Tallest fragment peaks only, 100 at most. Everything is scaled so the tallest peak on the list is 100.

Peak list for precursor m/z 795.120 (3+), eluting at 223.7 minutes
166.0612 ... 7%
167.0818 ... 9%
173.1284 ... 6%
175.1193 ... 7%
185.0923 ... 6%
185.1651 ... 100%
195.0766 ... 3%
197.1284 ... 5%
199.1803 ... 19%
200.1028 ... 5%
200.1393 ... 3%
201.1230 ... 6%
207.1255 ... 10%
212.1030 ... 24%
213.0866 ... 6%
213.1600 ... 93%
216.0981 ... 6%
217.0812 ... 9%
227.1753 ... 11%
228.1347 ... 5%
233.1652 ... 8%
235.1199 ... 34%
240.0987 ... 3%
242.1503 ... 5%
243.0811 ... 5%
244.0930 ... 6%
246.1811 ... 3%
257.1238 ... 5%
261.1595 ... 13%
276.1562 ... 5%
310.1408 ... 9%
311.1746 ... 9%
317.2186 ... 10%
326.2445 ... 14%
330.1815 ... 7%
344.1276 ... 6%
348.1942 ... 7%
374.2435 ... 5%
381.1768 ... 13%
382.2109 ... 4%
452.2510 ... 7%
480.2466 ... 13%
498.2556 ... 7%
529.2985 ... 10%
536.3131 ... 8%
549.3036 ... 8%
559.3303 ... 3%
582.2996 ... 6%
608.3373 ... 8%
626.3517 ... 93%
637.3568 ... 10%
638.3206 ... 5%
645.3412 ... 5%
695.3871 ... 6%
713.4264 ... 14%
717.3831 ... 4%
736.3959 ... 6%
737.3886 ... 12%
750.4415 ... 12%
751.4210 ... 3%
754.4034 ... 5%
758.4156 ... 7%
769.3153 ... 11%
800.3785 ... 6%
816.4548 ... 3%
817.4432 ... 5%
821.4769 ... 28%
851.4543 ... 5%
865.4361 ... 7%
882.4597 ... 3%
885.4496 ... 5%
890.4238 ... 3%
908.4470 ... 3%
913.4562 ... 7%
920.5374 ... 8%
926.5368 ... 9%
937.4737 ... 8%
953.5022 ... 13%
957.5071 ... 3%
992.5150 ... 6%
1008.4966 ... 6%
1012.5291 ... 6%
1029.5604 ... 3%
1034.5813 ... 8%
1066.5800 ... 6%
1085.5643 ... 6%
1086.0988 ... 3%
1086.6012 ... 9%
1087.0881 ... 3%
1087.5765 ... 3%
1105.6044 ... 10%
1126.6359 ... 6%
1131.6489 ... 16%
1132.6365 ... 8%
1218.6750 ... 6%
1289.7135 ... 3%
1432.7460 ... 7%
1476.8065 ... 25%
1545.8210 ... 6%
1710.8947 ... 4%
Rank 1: VLLFSLPHPEALLAQQPPDAVK - near certain
Mods: none | Monoisotopic mass: 2382.3311 Da | Bonds covered: 11 of 21 | Protein: General transcription factor 3C polypeptide 2 (GTF3C2, Q8WUA4) | Observed mass: 2382.338 Da
Explained peaks: a2 (185.17), b2 (213.16), y6 (626.35), internal PH (235.12), y14 (1476.81), internal LL-CO (199.18), b3 (326.24), internal PPDAV (480.25), internal PPDA (381.18), y9 (953.50), internal LF (261.16), y7-NH3 (737.39), internal LL (227.18), y5 (529.30), internal PH-CO (207.13), y3 (317.22), internal PPD (310.14), y6-H2O (608.34), internal LF-CO (233.17), internal LFS (348.19), y8-NH3 (865.44), internal LFS-H2O (330.18), internal SL-CO (173.13), y7-H2O (736.40), internal SL (201.12), internal PD (213.09), y10 (1066.58), internal PD-CO (185.09), internal QQ (257.12), internal AQ (200.10), y7 (754.40), internal LLF (374.24), y19++ (1029.56), y8 (882.46), y20++ (1086.10), y2 (246.18)

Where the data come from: Organism of origin: Homo sapiens. Sample details: material: cell line; strain: HEYA8. The proteins underwent trypsin digestion. Peptides were fragmented with HCD.